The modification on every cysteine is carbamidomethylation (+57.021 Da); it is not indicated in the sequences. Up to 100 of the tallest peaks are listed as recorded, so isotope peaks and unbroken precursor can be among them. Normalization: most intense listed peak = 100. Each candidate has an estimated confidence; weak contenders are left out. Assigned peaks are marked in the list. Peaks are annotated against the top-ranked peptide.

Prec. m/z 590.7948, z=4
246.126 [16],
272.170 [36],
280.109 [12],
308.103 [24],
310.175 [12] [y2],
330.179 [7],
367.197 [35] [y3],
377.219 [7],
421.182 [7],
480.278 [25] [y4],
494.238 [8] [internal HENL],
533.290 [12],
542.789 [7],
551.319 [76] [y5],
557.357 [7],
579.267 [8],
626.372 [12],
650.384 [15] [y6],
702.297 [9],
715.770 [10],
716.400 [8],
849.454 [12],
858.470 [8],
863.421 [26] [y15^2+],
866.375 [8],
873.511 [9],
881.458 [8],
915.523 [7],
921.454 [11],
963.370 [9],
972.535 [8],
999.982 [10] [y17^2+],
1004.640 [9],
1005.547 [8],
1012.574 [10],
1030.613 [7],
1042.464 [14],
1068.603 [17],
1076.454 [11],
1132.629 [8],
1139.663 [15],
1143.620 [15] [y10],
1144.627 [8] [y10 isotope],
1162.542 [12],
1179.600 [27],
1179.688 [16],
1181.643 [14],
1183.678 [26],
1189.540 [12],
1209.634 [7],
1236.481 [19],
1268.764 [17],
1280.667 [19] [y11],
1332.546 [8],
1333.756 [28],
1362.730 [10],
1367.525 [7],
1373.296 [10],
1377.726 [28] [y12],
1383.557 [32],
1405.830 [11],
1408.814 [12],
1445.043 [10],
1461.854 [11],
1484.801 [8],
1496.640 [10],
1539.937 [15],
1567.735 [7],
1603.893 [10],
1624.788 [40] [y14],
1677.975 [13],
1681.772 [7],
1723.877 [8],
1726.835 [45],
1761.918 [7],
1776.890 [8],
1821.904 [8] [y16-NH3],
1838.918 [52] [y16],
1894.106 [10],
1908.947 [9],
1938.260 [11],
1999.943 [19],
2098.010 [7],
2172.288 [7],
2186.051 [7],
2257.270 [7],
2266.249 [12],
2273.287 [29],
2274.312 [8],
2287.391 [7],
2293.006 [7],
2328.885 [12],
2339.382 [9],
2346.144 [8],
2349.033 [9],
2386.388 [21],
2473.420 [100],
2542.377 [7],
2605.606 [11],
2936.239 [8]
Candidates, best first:
1) TIFCLTCSPHHENLVAIGYK | confident, 99%
Formula: C105H162N28O30S2
Calculated mass: 2359.1453 Da
Precursor mass error: +2.0 ppm
Share of listed intensity explained: 25%
Protein: Gem-associated protein 5 (Gemin5, Q8BX17)
Species: Mus musculus
Stretches of unproven order: T1-F3, C7-S8, H11-L14, Y19-K20

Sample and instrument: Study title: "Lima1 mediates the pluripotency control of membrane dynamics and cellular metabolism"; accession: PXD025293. The analysed material came from Mus musculus. Enzymatic digestion was performed using trypsin. The spectra were recorded on timsTOF Pro. Where isotope peaks gave a fragment's charge, it was converted to its singly charged m/z.